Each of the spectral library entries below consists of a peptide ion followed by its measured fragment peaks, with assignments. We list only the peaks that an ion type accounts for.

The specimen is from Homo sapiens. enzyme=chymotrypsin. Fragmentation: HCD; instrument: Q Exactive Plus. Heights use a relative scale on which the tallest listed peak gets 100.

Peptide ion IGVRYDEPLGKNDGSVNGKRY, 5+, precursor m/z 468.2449
102.055|16.3 E immonium
136.076|49.0 Y immonium
182.081|25.7 y1
319.174|26.6 y5++
338.185|15.0 y2
432.221|19.5 y12+++
440.735|26.7 y8++
498.247|16.1 y9++
502.268|53.0 y14+++
523.299|57.8 y4
555.268|46.6 y10++
620.315|33.9 y5-NH3
637.341|100.0 y5
639.318|23.8 y12-NH3++
647.829|82.8 y12++
704.370|50.6 b6
833.416|20.0 b7
930.467|26.2 b8
Reliability: 99%

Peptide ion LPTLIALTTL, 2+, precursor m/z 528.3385
132.102|92.4 y1
175.107|14.3 int(TT-CO)
183.149|16.3 a2
185.092|9.2 int(TT-H2O)
199.107|11.8 int(PT)
203.102|27.4 int(TT)
211.144|13.0 b2
215.139|21.8 y2-H2O
233.149|100.0 y2
294.180|20.0 b3-H2O
298.212|8.0 int(LIA)
312.191|36.9 b3
334.196|8.5 y3
399.259|9.2 int(TLIA)
407.264|9.4 b4-H2O
425.275|46.8 b4
496.312|37.8 int(PTLIA)
510.362|9.9 a5
538.359|25.8 b5
581.403|13.5 a6
591.388|12.5 b6-H2O
609.396|76.3 b6
722.477|12.9 b7
805.517|25.1 b8-H2O
Reliability: 99%

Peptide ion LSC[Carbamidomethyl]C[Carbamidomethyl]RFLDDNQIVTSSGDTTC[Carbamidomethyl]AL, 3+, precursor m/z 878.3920
132.102|41.3 y1
133.043|43.6 C(cam) immonium
201.123|12.2 b2
203.139|49.6 y2
204.080|17.2 int(C[Carbamidomethyl]A-CO)
232.075|28.0 int(C[Carbamidomethyl]A)
262.085|12.0 int(TC[Carbamidomethyl])
347.119|8.4 int(SSGD)
363.169|30.0 y3
473.161|8.4 int(DDNQ)
641.272|20.1 b10++
677.281|8.7 b5
696.292|12.7 b11-H2O++
696.789|32.0 b11-NH3++
705.299|100.0 b11++
753.329|12.6 b12-NH3++
761.841|28.9 b12++
811.379|10.4 b13++
824.351|14.1 b6
937.438|19.8 b7
1052.462|17.1 b8
1167.484|12.3 b9
1281.530|10.8 b10
1409.594|19.3 b11
1522.675|18.9 b12
1621.753|17.1 b13
Reliability: 99%

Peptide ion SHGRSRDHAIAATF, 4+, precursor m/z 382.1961
110.071|23.2 H immonium
120.081|100.0 F immonium
166.086|33.5 y1
335.497|8.8 b9+++
373.190|4.4 b10+++
396.871|4.8 b11+++
398.695|5.7 b7++
467.223|10.1 b8++
502.740|21.4 b9++
559.285|15.1 b10++
594.802|25.7 b11++
630.320|14.8 b12++
Reliability: 99%

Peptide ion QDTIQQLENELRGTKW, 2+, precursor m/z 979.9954
244.093|13.5 b2
257.124|9.5 int(QQ)
327.128|10.0 b3-H2O
333.192|13.2 y2
345.138|25.5 b3
440.212|8.5 b4-H2O
441.197|9.7 b4-NH3
458.220|8.8 b4
569.249|8.4 b5-NH3
647.359|11.5 y5
858.456|20.3 y14++
970.993|48.7 parent-H2O++
971.485|100.0 parent-NH3++
1003.521|18.7 y8
1132.564|20.3 y9
1245.652|26.0 y10
1373.711|23.4 y11
1501.752|26.5 y12
Reliability: 99%